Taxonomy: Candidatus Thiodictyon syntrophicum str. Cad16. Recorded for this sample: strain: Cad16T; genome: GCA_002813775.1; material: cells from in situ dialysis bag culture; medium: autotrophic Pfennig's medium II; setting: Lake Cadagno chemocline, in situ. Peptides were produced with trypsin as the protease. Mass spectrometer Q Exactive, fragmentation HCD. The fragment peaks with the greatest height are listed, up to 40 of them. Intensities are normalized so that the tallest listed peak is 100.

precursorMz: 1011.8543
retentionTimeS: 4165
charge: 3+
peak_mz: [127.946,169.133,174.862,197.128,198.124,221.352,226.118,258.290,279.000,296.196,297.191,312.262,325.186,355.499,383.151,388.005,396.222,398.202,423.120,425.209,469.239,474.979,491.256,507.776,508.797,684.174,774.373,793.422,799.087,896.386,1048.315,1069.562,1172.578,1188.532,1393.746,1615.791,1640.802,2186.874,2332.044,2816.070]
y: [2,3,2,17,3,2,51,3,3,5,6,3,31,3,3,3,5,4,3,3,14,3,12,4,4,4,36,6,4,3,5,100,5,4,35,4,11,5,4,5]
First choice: GPAVTLSESQTTPTGAAAPQVPVVPADSATGR (prob. 60%); else another sequence or form (prob. 40%)
What each peak is: 169.133: internal-VP-CO, 197.128: internal-VP, 198.124: a3+, 226.118: b3+, 296.196: internal-VPV, 297.191: a4+, 325.186: b4+, 396.222: internal-APQV, 398.202: internal-PTGAA, 469.239: internal-PTGAAA, 491.256: y5+, 774.373: y8+, 1069.562: y11+, 1172.578: b12+, 1393.746: y14+, 1640.802: b18+